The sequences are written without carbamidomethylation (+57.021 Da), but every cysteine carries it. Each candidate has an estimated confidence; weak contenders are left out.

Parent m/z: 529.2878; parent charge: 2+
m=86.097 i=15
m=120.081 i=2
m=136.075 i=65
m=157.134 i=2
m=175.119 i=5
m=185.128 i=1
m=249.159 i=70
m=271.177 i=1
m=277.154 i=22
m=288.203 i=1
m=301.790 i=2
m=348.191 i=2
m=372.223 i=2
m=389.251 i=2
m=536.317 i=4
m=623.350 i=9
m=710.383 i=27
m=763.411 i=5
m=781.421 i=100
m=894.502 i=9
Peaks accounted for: 86.097 Imm-L/I, 120.081 Imm-F, 136.075 Imm-Y, 157.134 internal LA-28, 175.119 y1, 185.128 internal LA, 249.159 a2, 271.177 y2-17, 277.154 b2, 288.203 y2, 348.191 b3, 372.223 y3-17, 389.251 y3, 536.317 y4, 623.350 y5, 710.383 y6, 763.411 y7-18, 781.421 y7, 894.502 y8
Match: YLASSFTLR, probability 99%
Modified residues: none
Molecular formula: C49H76N12O14
Precursor mass error: +0.6 ppm
Intensity explained: 100%
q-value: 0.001
Protein match: 60S ribosomal protein L6 (SMACR_04364, A0A8S9A6G8)
Position in protein: 184-192
Species: Sordaria macrospora
Observed mass: 1056.561 Da
Peptide ends: one end was not made by the enzyme
Stretches of unproven order: none

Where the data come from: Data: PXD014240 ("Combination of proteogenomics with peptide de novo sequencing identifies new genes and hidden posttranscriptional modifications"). Species: Sordaria macrospora. Sample details: strain: R19027 (wild type); genotype: wild type; genome: PRJNA391581; material: mycelium; time: 7 days; medium: BMM liquid medium; method: trypsin digestion, pH 8. Protease: trypsin.